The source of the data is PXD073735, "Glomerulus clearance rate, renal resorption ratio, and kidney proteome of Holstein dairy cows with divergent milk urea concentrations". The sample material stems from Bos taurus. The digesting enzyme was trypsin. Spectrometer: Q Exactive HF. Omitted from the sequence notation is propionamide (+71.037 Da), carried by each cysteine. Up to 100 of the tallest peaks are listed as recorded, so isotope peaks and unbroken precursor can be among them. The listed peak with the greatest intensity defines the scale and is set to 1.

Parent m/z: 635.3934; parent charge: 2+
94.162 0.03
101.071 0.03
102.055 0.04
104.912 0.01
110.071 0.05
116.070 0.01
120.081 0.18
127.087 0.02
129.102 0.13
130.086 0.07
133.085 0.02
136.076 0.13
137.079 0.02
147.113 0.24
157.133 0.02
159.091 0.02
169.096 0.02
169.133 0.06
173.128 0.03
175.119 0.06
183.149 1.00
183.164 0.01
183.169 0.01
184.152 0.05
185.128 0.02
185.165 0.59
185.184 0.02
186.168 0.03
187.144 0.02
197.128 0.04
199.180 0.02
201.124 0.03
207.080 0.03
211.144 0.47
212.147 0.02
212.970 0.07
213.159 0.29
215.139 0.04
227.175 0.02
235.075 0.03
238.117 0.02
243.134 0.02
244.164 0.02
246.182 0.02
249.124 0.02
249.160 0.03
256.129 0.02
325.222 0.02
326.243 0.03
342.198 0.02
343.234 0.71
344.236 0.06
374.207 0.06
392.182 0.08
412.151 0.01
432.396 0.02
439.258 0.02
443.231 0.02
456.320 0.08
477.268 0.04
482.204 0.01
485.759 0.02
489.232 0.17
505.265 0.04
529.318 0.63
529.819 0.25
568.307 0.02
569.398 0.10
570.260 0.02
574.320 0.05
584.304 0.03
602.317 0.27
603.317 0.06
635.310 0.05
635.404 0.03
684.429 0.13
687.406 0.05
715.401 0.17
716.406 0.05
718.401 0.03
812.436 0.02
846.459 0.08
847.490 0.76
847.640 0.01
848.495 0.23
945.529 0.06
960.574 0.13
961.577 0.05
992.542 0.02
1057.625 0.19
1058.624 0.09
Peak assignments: y1-18 129.102, y1-17 130.086, immonium Y 136.076, immonium Y isotope 137.079, y1 147.113, int(VP-28) 169.133, int(PI-28) 183.149, int(PI-28) isotope 184.152, a2 185.165, a2 isotope 186.168, int(VP) 197.128, int(LI-28) 199.180, int(PI) 211.144, int(PI) isotope 212.147, b2 213.159, int(LI) 227.175, y2 246.182, y3-18 325.222, y3 343.234, y3 isotope 344.236, int(PIY) 374.207, int(IYD) 392.182, y4 456.320, int(PIYD) 489.232, int(IYDL) 505.265, y9(2+) 529.318, y9(2+) isotope 529.819, y5 569.398, int(PIYDL) 602.317, int(PIYDL) isotope 603.317, y6 684.429, int(PIYDLI) 715.401, int(PIYDLI) isotope 716.406, y7 847.490, y7 isotope 848.495, y8 960.574, y8 isotope 961.577, y9 1057.625, y9 isotope 1058.624
Match: LVPIYDLIPVK
P(correct): 99%
Precursor error: -1.7 ppm
Matched intensity: 82%
Bonds covered: 9 of 10
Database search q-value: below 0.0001
Protein match: Complement component C9 (C9, Q3MHN2)
Location: 478-488
Protein's organism: Bos taurus
Measured neutral mass: 1268.772 Da
Order not shown by the fragments: L1-V2